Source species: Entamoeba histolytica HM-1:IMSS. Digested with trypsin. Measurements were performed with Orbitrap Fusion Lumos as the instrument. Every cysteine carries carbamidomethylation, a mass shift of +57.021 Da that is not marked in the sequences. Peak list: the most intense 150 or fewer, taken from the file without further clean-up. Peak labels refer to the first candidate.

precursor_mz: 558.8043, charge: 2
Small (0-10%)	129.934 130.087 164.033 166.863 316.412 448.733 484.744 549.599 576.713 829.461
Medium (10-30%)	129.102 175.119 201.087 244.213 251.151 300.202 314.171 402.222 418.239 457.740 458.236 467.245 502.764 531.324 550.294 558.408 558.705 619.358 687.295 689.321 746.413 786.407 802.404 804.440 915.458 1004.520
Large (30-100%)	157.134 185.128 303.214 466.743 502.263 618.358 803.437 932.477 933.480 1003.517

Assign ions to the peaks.
157.134 (a2), 175.119 (y1), 185.128 (b2), 201.087 (internal AE), 303.214 (y2), 314.171 (b3), 402.222 (y7^2), 418.239 (y3), 457.740 (y8-H2O^2), 466.743 (y8^2), 467.245 (y8^2 M+1), 502.263 (y9^2), 502.764 (y9^2 M+1), 531.324 (y4), 550.294 (prec-NH3^2), 618.358 (y5), 619.358 (y5 M+1), 746.413 (y6), 786.407 (y7-NH3), 803.437 (y7), 804.440 (y7 M+1), 915.458 (y8-NH3), 932.477 (y8), 933.480 (y8 M+1), 1003.517 (y9), 1004.520 (y9 M+1)

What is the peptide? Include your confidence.
1. LAEGQSLDKR (0.99)

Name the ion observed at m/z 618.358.
m/z 618.358 corresponds to y5, i.e. the last 5 residues (SLDKR), charge 1+.

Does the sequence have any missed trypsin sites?
1, after K9.